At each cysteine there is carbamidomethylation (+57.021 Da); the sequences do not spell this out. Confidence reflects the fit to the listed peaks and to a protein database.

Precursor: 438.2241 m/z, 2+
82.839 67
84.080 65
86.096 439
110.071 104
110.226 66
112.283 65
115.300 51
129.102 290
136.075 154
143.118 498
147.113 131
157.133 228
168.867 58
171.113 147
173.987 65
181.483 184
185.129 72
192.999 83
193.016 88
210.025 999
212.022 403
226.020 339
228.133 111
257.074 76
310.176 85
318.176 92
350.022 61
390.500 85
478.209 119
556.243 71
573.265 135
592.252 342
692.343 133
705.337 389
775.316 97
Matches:
- GLINCGNK (confidence 0.99)
Mods: only the fixed ones | Formula: C35H62N12O12S | Monoisotopic mass: 874.4331 Da | Precursor mass error: +0.6 ppm | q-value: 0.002 | Source protein: Fascin (FSCN1, Q16658) | Termini: one end was not made by the enzyme
Explained peaks:
82.839 67 ?
84.080 65 imm. K-NH3
86.096 439 imm. L/I
110.071 104 ?
110.226 66 ?
112.283 65 ?
115.300 51 ?
129.102 290 y1-H2O
136.075 154 ?
143.118 498 a2
147.113 131 y1
157.133 228 ?
168.867 58 ?
171.113 147 b2
173.987 65 ?
181.483 184 ?
185.129 72 ?
192.999 83 ?
193.016 88 ?
210.025 999 ?
212.022 403 ?
226.020 339 ?
228.133 111 ?
257.074 76 ?
310.176 85 ?
318.176 92 y3
350.022 61 ?
390.500 85 ?
478.209 119 y4
556.243 71 ?
573.265 135 ?
592.252 342 y5
692.343 133 ?
705.337 389 y6
775.316 97 ?

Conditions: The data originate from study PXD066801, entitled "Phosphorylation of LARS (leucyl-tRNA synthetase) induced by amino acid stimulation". This one is from Homo sapiens. The study asks which post-translational modifications leucyl-tRNA synthetase (LARS) acquires when cells are stimulated with amino acids, linked to its lysosomal, mTORC1-activating role. FLAG-tagged LARS expressed in HEK293T cells was affinity-purified after 24 h amino acid starvation or after 1 h amino acid restimulation, and the LARS gel band was analysed for phosphorylation. Sample conditions: strain: HEK293T; material: cells; genotype: overexpression of FLAG-tagged LARS; extract: anti-FLAG affinity purification, in-gel digest of LARS band. The peptides result from digestion with trypsin. Mass spectrometer: Orbitrap Eclipse.